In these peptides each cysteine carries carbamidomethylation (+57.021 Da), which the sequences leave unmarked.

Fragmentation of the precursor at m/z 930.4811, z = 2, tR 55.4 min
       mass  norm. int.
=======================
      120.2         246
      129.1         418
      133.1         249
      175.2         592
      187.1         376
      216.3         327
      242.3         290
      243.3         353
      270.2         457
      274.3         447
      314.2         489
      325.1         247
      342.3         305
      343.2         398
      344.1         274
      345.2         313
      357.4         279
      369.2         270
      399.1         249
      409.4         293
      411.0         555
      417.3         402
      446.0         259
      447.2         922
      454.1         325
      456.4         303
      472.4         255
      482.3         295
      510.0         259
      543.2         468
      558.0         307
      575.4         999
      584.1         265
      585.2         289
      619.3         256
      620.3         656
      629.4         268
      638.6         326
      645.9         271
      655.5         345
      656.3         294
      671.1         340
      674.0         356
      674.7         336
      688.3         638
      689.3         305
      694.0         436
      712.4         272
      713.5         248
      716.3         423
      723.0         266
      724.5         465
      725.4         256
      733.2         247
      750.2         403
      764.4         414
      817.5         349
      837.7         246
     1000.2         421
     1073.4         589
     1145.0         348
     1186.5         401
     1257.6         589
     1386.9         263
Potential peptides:
1) GESSLEALKQELQGSQR, 99%
Molecular formula: C76H130N24O30; Calculated monoisotopic mass: 1858.9385 Da; Backbone bonds with an ion: 10 of 16; Protein: Rootletin (Crocc, Q8CJ40); Residues: 1335-1351; Protein's organism: Mus musculus; Precursor neutral mass: 1858.948 Da
Peak identities:
y1	175.2
y4	447.2
y5	575.4
y6	688.3
y7	817.5
y9	1073.4
y10	1186.5
y11	1257.6
y11²⁺	629.4
y12	1386.9
y12²⁺	694.0
y15²⁺	837.7
b2	187.1
b4-H2O	343.2
b6-H2O	585.2
a5	446.0
y6 iso1	689.3

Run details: The sample was prepared from Mus musculus. Conditions of this sample: material: retina; genotype: RhoP23H/WT heterozygous; health: retinitis pigmentosa model (autosomal dominant). Digestion was done with trypsin. Note that the data were acquired on Orbitrap Fusion Lumos with HCD fragmentation. Fragments were measured at unit resolution, so match them within 0.5 m/z.